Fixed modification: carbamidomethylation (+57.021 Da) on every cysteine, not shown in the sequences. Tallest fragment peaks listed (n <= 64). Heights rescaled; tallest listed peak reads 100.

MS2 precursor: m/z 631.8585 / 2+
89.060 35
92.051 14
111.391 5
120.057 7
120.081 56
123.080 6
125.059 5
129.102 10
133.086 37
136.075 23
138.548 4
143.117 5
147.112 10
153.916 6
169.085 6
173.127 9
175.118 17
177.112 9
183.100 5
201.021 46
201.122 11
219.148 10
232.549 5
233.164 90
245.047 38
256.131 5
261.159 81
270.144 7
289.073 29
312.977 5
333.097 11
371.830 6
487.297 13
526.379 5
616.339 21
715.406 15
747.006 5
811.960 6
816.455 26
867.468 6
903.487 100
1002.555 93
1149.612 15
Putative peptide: IFVSTVEQAIR 99%
Modifications: none
Elemental formula: C57H95N15O17
Calculated mass: 1261.7030 Da
Error: -0.5 ppm
Share of listed intensity explained: 59%
Neutral mass: 1261.702 Da
Annotated peaks: immonium F 120.08, internal-TV-CO 173.13, y1 175.12, internal-TV 201.12, a2 233.16, b2 261.16, y4 487.30, y5 616.34, y6 715.41, y7 816.46, y8 903.49, y9 1002.56, y10 1149.61

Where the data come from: Seawater sequentially filtered (10, 3, 0.2 µm); 0.2 µm filter proteins extracted, TCA precipitated, SDS-PAGE separated into 20 gel slices, in-gel trypsin digestion; label-free LC-MS/MS on Q Exactive. Sample details: organism: bacterioplankton community (unclassified bacteria); material: seawater, 0.2-3 µm filter fraction (free-living bacteria); setting: coastal North Sea, 1 m depth, spring phytoplankton bloom; time: sampling day 7; time of day: 9 pm (late); fraction: gel slice 20. Digestion: trypsin. Acquisition details: instrument Q Exactive, fragmentation HCD.